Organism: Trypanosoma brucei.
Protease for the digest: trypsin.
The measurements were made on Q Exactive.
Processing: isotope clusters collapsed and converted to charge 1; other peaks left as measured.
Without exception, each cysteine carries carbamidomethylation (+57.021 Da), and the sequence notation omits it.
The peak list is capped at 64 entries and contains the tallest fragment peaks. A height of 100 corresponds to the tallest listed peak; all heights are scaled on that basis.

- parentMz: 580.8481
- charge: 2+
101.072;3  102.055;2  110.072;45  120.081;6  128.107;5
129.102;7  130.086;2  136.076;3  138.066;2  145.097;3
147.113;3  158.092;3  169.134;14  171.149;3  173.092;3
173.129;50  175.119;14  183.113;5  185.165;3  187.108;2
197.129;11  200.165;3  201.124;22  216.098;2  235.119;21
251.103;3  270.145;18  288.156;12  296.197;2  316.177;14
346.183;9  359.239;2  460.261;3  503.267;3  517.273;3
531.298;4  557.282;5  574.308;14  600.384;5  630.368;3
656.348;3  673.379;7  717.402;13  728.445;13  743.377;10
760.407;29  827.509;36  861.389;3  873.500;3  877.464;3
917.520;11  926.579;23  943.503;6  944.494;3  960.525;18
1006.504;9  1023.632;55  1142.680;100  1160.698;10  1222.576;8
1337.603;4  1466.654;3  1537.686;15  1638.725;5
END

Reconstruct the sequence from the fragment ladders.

The neutral mass is 1159.682 Da for the 2+ precursor at m/z 580.8481.

y-ion ladder, read starting at the C-terminus, from H2O plus a proton (19.018):
y1 175.119: +156.101 = R
y3 359.239: +184.120 = maybe A + L/I; order not shown
y5 600.384: +241.145 = maybe L/I + Q; order not shown
y6 728.445: +128.061 = Q
y7 827.509: +99.064 = V
y8 926.579: +99.070 = V
y9 1023.632: +97.053 = P
How far from the last y ion to MH+? 137.06 = H

Sequence with mass gaps: HPVVQ{241.145}{184.120}R.

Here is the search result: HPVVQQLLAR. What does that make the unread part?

QL accounts for the 241.145 gap (calc. 241.143).
LA accounts for the 184.120 gap (calc. 184.121).
The peptide's calculated mass is 1159.683 Da.

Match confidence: 99%
Assignments:
  175.119 y_1
  359.239 y_3
  600.384 y_5
  728.445 y_6
  827.509 y_7
  926.579 y_8
  1023.632 y_9
  235.119 b_2
  158.092 y_1-NH3
  316.177 b_3-H2O
  1160.698 p
  296.197 int(PVV)
  101.072 Q immonium
  110.072 H immonium